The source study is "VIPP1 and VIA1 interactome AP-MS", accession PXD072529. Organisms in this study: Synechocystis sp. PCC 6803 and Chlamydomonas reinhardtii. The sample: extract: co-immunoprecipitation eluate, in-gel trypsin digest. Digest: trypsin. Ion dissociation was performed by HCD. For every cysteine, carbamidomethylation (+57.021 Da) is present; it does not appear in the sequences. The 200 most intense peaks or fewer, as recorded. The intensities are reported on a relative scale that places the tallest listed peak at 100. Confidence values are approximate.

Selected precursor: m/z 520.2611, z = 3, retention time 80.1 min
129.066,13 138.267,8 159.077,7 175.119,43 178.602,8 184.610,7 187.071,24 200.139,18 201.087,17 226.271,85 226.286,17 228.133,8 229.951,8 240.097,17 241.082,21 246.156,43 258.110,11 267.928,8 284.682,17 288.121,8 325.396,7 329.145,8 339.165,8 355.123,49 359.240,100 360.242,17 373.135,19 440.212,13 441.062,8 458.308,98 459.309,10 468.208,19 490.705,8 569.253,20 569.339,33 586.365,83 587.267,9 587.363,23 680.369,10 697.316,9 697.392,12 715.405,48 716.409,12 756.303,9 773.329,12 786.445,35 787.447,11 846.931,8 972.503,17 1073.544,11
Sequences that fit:
1. EENLTGEAEQVLAR | secure
PTMs: none
Formula: C64H107N19O26
Precursor error: -1.3 ppm
Intensity explained: 77%
Backbone bonds with an ion: 9 of 13
Precursor neutral mass: 1557.761 Da
Order not shown by the fragments: E1-N3, L4-T5, G6-E7
Peak identities: 159.077 = TG internal, 175.119 = y1, 187.071 = GE internal, 200.139 = NL-CO internal, 201.087 = EA internal, 228.133 = NL internal, 240.097 = EQ-H2O internal, 241.082 = b2-H2O, 246.156 = y2, 258.110 = EQ internal, 288.121 = TGE internal, 329.145 = AEQ internal, 355.123 = b3-H2O, 359.240 = y3, 360.242 = y3 iso1, 373.135 = b3, 458.308 = y4, 459.309 = y4 iso1, 468.208 = b4-H2O, 569.253 = b5-H2O, 569.339 = y5-NH3, 586.365 = y5, 587.267 = b5, 587.363 = y5 iso1, 697.392 = y6-H2O, 715.405 = y6, 716.409 = y6 iso1, 756.303 = b7-NH3, 773.329 = b7, 786.445 = y7, 787.447 = y7 iso1, 972.503 = y9